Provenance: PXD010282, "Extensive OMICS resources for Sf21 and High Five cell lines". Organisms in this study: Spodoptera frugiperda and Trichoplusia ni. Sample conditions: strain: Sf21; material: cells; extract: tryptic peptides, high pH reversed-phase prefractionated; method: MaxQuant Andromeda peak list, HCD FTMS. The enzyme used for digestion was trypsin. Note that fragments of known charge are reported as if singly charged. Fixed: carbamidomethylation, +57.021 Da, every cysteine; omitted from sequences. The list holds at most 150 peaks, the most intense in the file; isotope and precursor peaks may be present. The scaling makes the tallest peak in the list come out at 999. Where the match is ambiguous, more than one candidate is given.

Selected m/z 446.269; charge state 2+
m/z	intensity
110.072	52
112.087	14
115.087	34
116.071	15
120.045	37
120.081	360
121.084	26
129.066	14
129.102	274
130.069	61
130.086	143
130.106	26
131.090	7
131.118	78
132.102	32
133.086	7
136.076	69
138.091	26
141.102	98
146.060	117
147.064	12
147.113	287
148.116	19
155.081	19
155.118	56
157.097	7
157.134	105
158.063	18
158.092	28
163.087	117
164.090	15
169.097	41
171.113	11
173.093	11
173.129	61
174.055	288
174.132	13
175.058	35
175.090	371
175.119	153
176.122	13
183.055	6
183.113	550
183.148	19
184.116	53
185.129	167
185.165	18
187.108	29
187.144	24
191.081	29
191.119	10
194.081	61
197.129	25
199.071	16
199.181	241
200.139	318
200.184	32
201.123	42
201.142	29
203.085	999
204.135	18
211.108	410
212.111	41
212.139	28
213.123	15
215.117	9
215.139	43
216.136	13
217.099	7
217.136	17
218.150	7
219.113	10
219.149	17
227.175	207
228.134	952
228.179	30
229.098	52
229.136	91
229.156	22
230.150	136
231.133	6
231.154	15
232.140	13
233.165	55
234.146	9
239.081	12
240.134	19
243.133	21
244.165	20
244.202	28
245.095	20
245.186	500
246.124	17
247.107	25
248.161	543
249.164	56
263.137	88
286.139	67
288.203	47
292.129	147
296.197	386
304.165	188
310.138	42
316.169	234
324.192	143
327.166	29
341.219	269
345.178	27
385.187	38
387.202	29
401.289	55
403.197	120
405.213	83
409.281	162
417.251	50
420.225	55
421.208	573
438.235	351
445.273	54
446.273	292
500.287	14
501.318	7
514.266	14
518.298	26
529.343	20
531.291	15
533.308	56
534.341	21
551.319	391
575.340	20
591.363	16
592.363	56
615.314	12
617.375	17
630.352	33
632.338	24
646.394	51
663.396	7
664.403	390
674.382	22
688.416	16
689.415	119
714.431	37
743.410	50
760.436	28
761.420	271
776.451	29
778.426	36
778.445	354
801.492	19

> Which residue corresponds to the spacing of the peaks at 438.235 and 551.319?
The gap equals 113.084 and corresponds to leucine or isoleucine (L/I), which has a residue mass of 113.084.

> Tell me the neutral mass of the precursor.
Applying (m/z − 1.00728) × 2 yields 890.523 Da.

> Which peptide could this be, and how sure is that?
LNLLW(kyn)TK (90%)

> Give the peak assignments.
ion	m/z
y1 +K	147.113
y2 +T	248.161
y3 +W(kyn)	438.235
y4 +L	551.319
y5 +L	664.403
y6 +N	778.445
b2 +LN	228.134
b3 +L	341.219
y1-H2O	129.102
y1-NH3	130.086
y2-H2O	230.150
y2-NH3	231.133
y3-H2O	420.225
y3-NH3	421.208
y4-H2O	533.308
y5-H2O	646.394
y6-H2O	760.436
y6-NH3	761.420
b2-NH3	211.108
b3-NH3	324.192
a2	200.139
internal-LL-CO	199.181
internal-LL	227.175
internal-W(kyn)T	292.129
internal-LW(kyn)	304.165
internal-LW(kyn)T-H2O	387.202
internal-LW(kyn)T	405.213
internal-LLW(kyn)	417.251
internal-LLW(kyn)T	518.298
internal-NLLW(kyn)	531.291
y1-H2O isotope	130.106
y1-NH3 isotope	131.090
y1 isotope	148.116
internal-LL-CO isotope	200.184
a2 isotope	201.142
b2-NH3 isotope	212.111
internal-LL isotope	228.179
b2 isotope	229.136
y2-H2O isotope	231.154
y2 isotope	249.164

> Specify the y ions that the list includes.
y1, y2, y3, y4, y5 and y6.

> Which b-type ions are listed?
b2 and b3.